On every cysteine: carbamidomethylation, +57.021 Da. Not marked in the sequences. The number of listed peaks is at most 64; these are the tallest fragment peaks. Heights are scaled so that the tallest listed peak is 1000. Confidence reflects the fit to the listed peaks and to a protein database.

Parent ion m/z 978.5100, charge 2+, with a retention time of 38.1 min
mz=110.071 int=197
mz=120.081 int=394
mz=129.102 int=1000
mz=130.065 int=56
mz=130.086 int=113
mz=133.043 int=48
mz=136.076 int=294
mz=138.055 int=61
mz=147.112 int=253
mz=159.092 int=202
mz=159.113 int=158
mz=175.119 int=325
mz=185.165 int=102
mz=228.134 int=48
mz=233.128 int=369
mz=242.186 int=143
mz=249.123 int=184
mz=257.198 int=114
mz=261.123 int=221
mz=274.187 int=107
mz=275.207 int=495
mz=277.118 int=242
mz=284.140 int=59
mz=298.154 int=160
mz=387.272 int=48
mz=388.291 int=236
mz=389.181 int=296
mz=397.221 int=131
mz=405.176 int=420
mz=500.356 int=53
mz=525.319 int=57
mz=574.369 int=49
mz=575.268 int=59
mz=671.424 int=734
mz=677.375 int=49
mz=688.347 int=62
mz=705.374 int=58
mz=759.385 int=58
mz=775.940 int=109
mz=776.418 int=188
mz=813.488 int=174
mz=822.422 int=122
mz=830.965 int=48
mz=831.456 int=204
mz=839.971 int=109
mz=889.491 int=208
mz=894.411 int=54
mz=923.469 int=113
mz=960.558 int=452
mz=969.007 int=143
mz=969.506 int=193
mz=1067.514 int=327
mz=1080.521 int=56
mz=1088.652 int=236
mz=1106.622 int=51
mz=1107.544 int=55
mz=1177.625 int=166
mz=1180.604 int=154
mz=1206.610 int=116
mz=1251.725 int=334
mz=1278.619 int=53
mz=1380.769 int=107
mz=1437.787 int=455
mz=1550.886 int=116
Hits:
#1 FEQLGEYKFQNALLVR selected as M+1, probability 0.90
Mods: none
Protein match: Albumin (ALB, P02768)
Residues: 419-434
Residues the ladder does not order: F1-E2, Q10-A12
Peak labels:
1437.79,y(12)
960.56,y(8)
405.18,b(3)
120.08,imm F
1251.73,y(10)
175.12,y(1)
136.08,imm Y
277.12,b(2)
1088.65,y(9)
831.46,y(14)-NH3^2
969.51,precursor-NH3^2
249.12,a(2)
813.49,y(7)
969.01,precursor-H2O^2
1550.89,y(13)
775.94,y(13)^2
839.97,y(14)^2
1380.77,y(11)
274.19,y(2)
500.36,y(4)
387.27,y(3)
830.97,y(14)-H2O^2

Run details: organism=Homo sapiens. Conditions of this sample: material: urine; clinical group: healthy; extract: protein fraction (ultrafiltration retentate, digested); fraction: fraction 7-9; method: LC-MS/MS, Q Exactive. The peptide ions were fragmented by HCD.